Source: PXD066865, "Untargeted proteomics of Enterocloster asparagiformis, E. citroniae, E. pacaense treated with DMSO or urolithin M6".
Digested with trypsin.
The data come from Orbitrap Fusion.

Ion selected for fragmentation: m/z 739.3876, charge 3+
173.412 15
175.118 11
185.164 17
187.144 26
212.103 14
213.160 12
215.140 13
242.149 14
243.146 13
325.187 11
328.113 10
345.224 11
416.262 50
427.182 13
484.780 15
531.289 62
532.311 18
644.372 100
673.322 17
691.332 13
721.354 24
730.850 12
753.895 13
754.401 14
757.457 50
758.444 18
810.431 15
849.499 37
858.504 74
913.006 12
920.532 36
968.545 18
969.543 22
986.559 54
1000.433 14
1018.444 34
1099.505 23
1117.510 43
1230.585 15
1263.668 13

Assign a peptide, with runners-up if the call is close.
VLTEM(+15.99)TPDDVIQTLLDAGLR
Assignment confidence: firm

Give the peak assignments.
m/z 175.12: y1+
m/z 185.16: a2+
m/z 187.14: LT-CO internal
m/z 213.16: b2+
m/z 215.14: LT internal
m/z 242.15: IQ internal
m/z 328.11: PDD internal
m/z 345.22: y3+
m/z 416.26: y4+
m/z 427.18: PDDV internal
m/z 484.78: y9-H2O++
m/z 531.29: y5+
m/z 644.37: y6+
m/z 673.32: b6-H2O+
m/z 691.33: b6+
m/z 754.40: y14-H2O++
m/z 757.46: y7+
m/z 858.50: y8+
m/z 968.55: y9-H2O+
m/z 969.54: y9-NH3+
m/z 986.56: y9+
m/z 1000.43: b9-H2O+
m/z 1018.44: b9+
m/z 1099.51: b10-H2O+
m/z 1117.51: b10+
m/z 1230.59: b11+

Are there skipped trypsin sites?
None present.